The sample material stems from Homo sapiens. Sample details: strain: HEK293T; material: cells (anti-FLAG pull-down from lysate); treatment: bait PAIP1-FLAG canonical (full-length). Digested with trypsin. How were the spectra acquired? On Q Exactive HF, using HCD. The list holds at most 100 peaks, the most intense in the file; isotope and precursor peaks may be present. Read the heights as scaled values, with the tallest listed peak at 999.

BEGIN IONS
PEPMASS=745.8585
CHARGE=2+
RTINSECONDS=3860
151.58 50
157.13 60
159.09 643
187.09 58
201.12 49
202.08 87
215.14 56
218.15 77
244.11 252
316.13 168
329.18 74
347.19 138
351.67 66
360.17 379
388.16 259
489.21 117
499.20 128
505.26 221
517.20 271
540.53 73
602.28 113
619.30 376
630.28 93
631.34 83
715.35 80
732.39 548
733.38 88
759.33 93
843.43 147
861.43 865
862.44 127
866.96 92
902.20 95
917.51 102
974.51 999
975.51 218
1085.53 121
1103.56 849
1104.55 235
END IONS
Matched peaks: 218.15: y2 +AK; 347.19: y3 +E; 505.26: y5 +GT; 619.30: y6 +N; 732.39: y7 +L; 861.43: y8 +E; 974.51: y9 +L; 1103.56: y10 +E; 202.08: b3 +SGG; 388.16: b4 +W; 517.20: b5 +E; 630.28: b6 +L; 759.33: b7 +E; 201.12: y2-NH3; 329.18: y3-H2O; 602.28: y6-NH3; 499.20: b5-H2O; 360.17: a4; 489.21: a5; 244.11: GW internal; 316.13: WE internal; 159.09: imm W; 862.44: y8 iso1; 1104.55: y10 iso1
First choice: SGGWELELNGTEAK
Reliability: almost certain
Modified residues: none
Molecular formula: C64H99N17O24
Theoretical neutral mass: 1489.7049 Da
Explained intensity: 84%
Bonds covered: 9 of 13
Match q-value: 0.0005
From protein: Complement component 1 Q subcomponent-binding protein, mitochondrial (C1QBP, Q07021)
Residues: 106-119
Protein's organism: Homo sapiens
Measured neutral mass: 1489.702 Da
Peptide ends: one end was not made by the enzyme
Order taken from the database: S1-G3, G10-T11, A13-K14